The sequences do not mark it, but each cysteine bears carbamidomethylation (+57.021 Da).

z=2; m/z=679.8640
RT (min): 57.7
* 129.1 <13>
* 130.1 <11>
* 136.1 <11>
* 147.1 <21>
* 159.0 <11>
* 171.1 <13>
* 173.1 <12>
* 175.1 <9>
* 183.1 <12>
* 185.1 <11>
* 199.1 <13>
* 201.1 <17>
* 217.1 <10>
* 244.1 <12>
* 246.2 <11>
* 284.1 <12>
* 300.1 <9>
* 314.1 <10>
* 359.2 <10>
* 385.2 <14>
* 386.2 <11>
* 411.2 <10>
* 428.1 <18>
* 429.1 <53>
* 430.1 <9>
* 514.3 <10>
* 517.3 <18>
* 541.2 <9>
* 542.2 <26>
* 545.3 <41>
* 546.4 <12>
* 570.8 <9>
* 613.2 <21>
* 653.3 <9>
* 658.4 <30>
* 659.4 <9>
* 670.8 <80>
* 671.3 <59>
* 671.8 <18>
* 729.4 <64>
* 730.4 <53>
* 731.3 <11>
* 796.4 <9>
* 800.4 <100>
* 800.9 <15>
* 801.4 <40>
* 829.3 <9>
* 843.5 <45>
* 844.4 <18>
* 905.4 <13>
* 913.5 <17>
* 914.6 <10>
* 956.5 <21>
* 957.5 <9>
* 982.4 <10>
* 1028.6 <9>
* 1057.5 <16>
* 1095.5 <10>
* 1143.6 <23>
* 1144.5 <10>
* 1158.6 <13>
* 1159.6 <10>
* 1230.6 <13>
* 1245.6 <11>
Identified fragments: 800.4 y8; 670.8 precursor-H2O^2; 729.4 y7; 429.1 b4-NH3; 545.3 y5; 658.4 y6; 542.2 b5-NH3; 1143.6 y11; 147.1 y1; 613.2 b6-NH3; 428.1 b4-H2O; 913.5 y9; 199.1 b2-NH3; 129.1 y1-H2O; 1230.6 y12; 546.4 y5+i; 246.2 y2; 314.1 b3-NH3; 359.2 y3; 1144.5 y11+i; 982.4 b10-H2O; 1095.5 b11-H2O; 914.6 y9+i; 1028.6 y10; 430.1 b4-NH3+i; 659.4 y6+i; 796.4 b8-H2O; 541.2 b5-H2O
Proposed peptide: QSDDLAALGELVK (confidence 0.99)
Mods: none
Molecular formula: C58H99N15O22
Monoisotopic mass: 1357.7089 Da
Precursor error: +3.3 ppm
Share of listed intensity explained: 53%
Bond coverage: 11 of 12
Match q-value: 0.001
Precursor neutral mass: 1357.713 Da

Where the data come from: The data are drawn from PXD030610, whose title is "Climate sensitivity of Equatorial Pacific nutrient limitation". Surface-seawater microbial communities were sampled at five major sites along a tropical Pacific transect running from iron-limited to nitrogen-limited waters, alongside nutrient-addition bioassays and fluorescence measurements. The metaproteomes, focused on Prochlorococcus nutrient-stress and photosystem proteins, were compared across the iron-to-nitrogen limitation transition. Sample details: organism: marine plankton community; material: filtered near-surface seawater particles. Digestion of the proteins employed trypsin. Mass spectrometer: Orbitrap Fusion. The fragment scans are low resolution (about ±0.5 m/z).